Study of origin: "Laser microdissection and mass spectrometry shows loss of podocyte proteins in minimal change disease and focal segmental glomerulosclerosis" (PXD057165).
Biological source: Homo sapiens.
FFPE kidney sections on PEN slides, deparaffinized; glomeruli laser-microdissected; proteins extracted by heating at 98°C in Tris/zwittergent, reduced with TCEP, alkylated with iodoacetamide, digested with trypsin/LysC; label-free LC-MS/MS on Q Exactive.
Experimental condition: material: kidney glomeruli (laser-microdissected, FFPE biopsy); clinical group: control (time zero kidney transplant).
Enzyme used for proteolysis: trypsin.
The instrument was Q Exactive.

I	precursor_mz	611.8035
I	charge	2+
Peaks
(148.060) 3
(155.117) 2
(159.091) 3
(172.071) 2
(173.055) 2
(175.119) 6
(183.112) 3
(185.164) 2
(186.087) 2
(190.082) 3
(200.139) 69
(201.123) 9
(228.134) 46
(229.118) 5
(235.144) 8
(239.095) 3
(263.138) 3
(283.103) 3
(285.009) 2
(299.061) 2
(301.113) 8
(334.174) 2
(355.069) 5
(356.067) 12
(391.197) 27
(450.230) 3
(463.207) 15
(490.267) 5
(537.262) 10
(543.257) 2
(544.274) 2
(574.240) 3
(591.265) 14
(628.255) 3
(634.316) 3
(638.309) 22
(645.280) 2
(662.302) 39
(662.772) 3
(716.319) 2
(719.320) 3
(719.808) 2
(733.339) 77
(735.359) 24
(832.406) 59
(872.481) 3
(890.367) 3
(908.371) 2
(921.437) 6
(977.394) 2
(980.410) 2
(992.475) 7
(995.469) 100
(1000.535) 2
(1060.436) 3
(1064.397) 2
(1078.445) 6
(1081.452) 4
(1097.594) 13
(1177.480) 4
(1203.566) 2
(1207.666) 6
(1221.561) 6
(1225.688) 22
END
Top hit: (cam)-GLYVAAQGAC(cam)R, 65%
Measured neutral mass: 1221.592 Da
Marked peaks:
  175.119 y1
  463.207 y4
  591.265 y5
  662.302 y6
  733.339 y7
  832.406 y8
  995.469 y9
  228.134 b2
  391.197 b3
  490.267 b4
  574.240 y5-NH3
  645.280 y6-NH3
  716.319 y7-NH3
  200.139 a2
  186.087 int. QG
  235.144 int. YV-CO
  263.138 int. YV
  334.174 int. YVA